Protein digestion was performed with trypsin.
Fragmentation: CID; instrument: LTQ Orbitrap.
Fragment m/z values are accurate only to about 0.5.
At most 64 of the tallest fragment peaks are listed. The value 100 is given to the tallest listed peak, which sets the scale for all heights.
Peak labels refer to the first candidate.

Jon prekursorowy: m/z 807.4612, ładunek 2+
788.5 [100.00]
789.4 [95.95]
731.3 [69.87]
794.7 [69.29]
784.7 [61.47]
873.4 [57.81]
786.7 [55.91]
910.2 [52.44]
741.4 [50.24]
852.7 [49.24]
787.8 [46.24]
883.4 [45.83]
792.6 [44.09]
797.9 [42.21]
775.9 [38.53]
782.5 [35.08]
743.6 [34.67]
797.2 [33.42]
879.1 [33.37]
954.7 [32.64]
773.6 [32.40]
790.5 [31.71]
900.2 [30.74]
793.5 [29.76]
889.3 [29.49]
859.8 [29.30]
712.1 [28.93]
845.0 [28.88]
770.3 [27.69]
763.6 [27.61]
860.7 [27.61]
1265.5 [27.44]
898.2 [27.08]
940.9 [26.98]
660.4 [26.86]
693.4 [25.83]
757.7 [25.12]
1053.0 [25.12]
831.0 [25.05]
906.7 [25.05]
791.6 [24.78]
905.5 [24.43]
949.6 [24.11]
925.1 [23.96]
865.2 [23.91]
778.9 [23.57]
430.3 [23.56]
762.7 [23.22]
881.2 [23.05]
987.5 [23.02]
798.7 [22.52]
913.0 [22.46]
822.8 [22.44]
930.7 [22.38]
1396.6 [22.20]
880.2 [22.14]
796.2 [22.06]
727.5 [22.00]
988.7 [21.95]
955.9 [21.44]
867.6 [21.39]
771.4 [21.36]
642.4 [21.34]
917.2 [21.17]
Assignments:
* 430.3 = y4
* 660.4 = y6 +ET
* 731.3 = y7 +A
* 873.4 = y9 +AA
* 741.4 = b8
* 883.4 = b10 +AA
* 1396.6 = b15
* 642.4 = y6-H2O
* 1265.5 = b14-H2O
Proposed sequence: SAAVDLAIAAAETVLAK, high, 90%
Monoisotopic mass: 1612.9036 Da | Precursor mass error: +2.6 ppm | Cleavages seen: 5 of 16 | Precursor neutral mass: 1612.908 Da